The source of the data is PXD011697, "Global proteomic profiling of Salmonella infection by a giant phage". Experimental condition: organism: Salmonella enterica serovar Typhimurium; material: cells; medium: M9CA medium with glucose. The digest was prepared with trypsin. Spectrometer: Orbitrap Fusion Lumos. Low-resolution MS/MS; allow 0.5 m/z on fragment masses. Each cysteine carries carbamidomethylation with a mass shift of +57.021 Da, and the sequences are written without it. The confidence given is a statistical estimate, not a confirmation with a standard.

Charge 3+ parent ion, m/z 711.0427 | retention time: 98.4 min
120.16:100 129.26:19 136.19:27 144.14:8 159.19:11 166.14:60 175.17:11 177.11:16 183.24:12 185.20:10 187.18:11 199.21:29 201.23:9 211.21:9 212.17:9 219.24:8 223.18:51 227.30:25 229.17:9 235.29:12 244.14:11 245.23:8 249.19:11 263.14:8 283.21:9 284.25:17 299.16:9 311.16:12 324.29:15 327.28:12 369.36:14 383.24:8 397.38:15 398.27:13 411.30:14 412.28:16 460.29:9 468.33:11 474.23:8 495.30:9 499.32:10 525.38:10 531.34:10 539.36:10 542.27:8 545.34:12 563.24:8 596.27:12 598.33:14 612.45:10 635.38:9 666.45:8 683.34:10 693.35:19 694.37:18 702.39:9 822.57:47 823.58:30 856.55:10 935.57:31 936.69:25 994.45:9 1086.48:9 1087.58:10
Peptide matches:
1. ILGLKPTVIFADQTM(ox)YTGF, 99%
Modifications: oxidation on M15
Chemical formula: C100H155N21O28S
Error: -0.4 ppm
Backbone bonds with an ion: 9 of 18
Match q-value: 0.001
Neutral mass: 2130.106 Da
Annotation: {"imm F": 120.16, "imm Y": 136.19, "y(1)": 166.14, "a(2)": 199.21, "y(2)": 223.18, "b(2)": 227.30, "b(3)": 284.25, "y(3)": 324.29, "a(4)": 369.36, "b(4)": 397.38, "b(9)^2": 468.33, "b(5)": 525.38, "b(8)": 822.57, "b(8) isotope": 823.58, "b(9)": 935.57}